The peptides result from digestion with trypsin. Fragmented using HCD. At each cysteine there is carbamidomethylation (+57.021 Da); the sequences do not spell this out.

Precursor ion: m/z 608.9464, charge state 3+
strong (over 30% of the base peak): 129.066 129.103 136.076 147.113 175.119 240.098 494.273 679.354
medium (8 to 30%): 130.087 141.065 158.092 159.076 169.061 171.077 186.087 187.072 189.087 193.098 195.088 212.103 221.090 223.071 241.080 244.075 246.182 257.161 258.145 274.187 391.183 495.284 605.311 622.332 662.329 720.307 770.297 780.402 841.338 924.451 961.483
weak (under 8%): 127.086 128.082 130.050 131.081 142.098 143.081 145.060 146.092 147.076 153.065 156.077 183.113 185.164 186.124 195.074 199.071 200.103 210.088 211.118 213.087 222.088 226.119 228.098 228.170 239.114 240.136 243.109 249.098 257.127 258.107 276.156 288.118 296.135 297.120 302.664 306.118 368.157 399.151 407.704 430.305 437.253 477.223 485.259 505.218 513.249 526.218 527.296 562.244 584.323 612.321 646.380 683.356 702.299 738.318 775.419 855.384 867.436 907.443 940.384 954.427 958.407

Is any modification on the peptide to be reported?
No, none to report.

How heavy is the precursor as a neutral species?
Mass (neutral) 1823.817 Da, computed as (m/z − 1.00728) × 3.

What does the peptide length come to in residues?
Its length is 17 residues.

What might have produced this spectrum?
EQQHGTGYGSTGQGYVR
Match confidence: 99%

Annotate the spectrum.
  136.076 immonium Y
  158.092 y1-NH3
  175.119 y1
  240.098 b2-H2O
  241.080 b2-NH3
  243.109 internal-GQG
  257.161 y2-NH3
  258.107 b2
  274.187 y2
  296.135 internal-HGT
  368.157 b3-H2O
  437.253 y3
  494.273 y4
  505.218 b4-H2O
  562.244 b5-H2O
  605.311 y5-NH3
  622.332 y5
  662.329 y6-NH3
  679.354 y6
  720.307 b7-H2O
  738.318 b7
  780.402 y7
  867.436 y8
  924.451 y9
  940.384 b9-H2O
  958.407 b9

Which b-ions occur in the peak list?
b2, b7 and b9.

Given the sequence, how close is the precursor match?
Calculation gives m/z 608.9468, hence an error of -0.7 ppm.

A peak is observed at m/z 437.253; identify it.
m/z 437.253 is y3: the last 3 residues (YVR), charge 1+.

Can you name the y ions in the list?
y1, y2, y3, y4, y5, y6, y7, y8 and y9.